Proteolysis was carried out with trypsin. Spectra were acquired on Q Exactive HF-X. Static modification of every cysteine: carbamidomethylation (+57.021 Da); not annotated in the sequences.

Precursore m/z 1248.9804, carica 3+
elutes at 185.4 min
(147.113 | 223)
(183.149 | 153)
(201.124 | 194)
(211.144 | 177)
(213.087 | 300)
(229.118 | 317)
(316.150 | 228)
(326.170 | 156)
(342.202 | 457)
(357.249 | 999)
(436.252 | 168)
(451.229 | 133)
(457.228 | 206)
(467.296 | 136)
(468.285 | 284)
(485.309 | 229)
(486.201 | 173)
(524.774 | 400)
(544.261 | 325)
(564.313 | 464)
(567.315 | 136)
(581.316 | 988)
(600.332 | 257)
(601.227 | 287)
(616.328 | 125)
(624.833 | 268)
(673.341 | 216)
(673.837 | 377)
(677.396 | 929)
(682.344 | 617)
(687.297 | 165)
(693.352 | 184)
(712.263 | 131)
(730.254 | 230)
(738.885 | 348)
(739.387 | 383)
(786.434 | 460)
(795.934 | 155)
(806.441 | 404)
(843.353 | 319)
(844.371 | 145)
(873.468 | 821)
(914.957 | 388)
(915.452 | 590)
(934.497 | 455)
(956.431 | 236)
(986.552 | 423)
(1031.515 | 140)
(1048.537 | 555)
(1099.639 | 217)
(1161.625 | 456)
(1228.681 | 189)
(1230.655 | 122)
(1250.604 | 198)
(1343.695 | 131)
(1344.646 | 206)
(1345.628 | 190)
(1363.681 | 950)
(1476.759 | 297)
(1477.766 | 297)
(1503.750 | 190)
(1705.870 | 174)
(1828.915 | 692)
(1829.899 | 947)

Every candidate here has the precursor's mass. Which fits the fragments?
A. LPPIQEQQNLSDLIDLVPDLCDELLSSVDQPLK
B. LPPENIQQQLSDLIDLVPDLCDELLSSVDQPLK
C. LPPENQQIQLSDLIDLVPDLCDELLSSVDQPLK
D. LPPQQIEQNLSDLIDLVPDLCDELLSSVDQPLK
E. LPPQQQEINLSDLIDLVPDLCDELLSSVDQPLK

Choose D, LPPQQIEQNLSDLIDLVPDLCDELLSSVDQPLK. Looking at matched b and y ions, we get 20 for A, 18 for B, 18 for C, 23 for D and 21 for E.

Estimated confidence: confident
Identified fragments: 147.113 -> y1 | 183.149 -> a2 | 201.124 -> int LS | 211.144 -> b2 | 213.087 -> int PD | 229.118 -> int DL | 316.150 -> int LSD | 326.170 -> int PDL | 342.202 -> int DLI | 357.249 -> y3 | 436.252 -> b4 | 451.229 -> int PPQQ | 457.228 -> int DLID | 467.296 -> y4-H2O | 468.285 -> y4-NH3 | 485.309 -> y4 | 486.201 -> int PDLC | 564.313 -> b5 | 600.332 -> y5 | 601.227 -> int PDLCD | 677.396 -> b6 | 693.352 -> int PPQQIE | 786.434 -> y7 | 806.441 -> b7 | 873.468 -> y8 | 914.957 -> y16++ | 915.452 -> y16++ M+1 | 934.497 -> b8 | 986.552 -> y9 | 1031.515 -> b9-NH3 | 1048.537 -> b9 | 1099.639 -> y10 | 1161.625 -> b10 | 1228.681 -> y11 | 1230.655 -> b11-H2O | 1343.695 -> y12 | 1363.681 -> b12 | 1476.759 -> b13 | 1477.766 -> b13 M+1 | 1503.750 -> y13 | 1828.915 -> y16